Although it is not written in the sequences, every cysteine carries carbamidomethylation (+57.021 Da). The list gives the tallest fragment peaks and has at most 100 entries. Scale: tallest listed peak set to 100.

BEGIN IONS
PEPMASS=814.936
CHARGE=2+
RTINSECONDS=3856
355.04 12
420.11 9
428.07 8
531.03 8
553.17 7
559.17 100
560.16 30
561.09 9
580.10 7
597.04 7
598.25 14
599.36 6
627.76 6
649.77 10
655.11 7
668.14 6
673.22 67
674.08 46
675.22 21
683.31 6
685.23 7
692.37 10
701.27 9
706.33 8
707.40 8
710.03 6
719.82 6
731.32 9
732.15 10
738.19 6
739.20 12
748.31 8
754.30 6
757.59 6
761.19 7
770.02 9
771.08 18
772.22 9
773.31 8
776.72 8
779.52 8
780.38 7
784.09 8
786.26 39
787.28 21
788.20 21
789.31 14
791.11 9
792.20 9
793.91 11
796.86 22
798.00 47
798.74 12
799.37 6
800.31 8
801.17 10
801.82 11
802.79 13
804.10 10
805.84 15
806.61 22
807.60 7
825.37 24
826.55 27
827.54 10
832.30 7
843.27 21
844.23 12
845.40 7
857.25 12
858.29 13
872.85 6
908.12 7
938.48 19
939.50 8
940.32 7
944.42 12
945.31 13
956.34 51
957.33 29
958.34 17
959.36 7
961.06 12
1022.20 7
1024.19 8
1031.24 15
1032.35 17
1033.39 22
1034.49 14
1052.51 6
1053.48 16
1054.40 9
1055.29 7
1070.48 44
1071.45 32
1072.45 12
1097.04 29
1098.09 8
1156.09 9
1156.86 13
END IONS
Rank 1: ASALAALSSALNPSAER
Probability correct: 90%
Calculated mass: 1627.8529 Da
Explained intensity: 41%
Bonds covered: 6 of 16
Neutral mass: 1627.857 Da
Stretches of unproven order: A1-L7, P13-R17
Ion assignments: y5+ 559.17; y6+ 673.22; b11+ 956.34; b12+ 1070.48; y7+ 786.26; b12+ isotope 1071.45; y5+ isotope 560.16; b11+ isotope 957.33; b10-H2O+ 825.37; b10+ 843.27; y7+ isotope 787.28; b11-H2O+ 938.48; b12-NH3+ 1053.48; precursor-H2O++ 805.84; b7+ 598.25; b10+ isotope 844.23; y9+ 944.42; y8+ 857.25; b12-NH3+ isotope 1054.40; b11-H2O+ isotope 939.50; y6-H2O+ 655.11; b8+ 685.23; b7+ isotope 599.36; b9-H2O+ 754.30; b12-H2O+ 1052.51

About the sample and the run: The protease here was trypsin. Ions fragmented via CID. Fragment tolerance: 0.5 m/z.